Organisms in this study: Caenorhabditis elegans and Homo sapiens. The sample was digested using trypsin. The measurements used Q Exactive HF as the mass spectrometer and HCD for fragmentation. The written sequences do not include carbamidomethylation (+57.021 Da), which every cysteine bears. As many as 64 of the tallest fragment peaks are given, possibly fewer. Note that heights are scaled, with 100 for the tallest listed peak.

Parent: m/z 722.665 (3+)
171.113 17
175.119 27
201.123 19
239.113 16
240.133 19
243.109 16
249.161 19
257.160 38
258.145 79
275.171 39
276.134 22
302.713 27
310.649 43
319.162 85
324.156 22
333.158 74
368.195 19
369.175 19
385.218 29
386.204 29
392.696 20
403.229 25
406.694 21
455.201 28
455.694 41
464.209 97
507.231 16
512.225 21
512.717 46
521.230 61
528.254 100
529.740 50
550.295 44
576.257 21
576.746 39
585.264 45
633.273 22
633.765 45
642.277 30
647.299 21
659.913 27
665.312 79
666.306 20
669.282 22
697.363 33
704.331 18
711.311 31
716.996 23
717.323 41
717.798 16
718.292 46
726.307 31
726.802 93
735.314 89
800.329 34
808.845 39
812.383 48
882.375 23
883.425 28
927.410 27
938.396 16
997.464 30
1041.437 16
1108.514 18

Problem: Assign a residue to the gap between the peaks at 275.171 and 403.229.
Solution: The gap is 128.058, which matches glutamine (Q), residue mass 128.059.

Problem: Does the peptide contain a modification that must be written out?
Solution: None to report.

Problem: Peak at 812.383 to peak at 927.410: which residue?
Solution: They sit 115.027 apart, and that matches aspartate (D) (residue mass 115.027).

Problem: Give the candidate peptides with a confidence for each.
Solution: QRQDHFDNQNADFFQQK (98%)

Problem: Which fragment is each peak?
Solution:
528.254 → b4
464.209 → b7++
726.802 → b12-NH3++
735.314 → b12++
665.312 → b5
258.145 → y2-NH3
333.158 → b5++
521.230 → b8++
812.383 → b6
512.717 → b8-NH3++
585.264 → b9++
633.765 → b10-NH3++
550.295 → y4
455.694 → b7-NH3++
576.746 → b9-NH3++
808.845 → b13++
275.171 → y2
257.160 → y2-H2O
800.329 → b13-NH3++
697.363 → y5
726.307 → b12-H2O++
997.464 → y8
642.277 → b10++
386.204 → y3-NH3
385.218 → y3-H2O
455.201 → b7-H2O++
883.425 → y7
927.410 → b7
403.229 → y3
882.375 → b14++
716.996 → precursor-NH3+++
324.156 → b5-H2O++
633.273 → b10-H2O++
276.134 → FQ internal
669.282 → b11-NH3++
406.694 → b6++
647.299 → b5-H2O
576.257 → b9-H2O++
512.225 → b8-H2O++
1108.514 → y9-NH3
243.109 → NQ internal
1041.437 → b8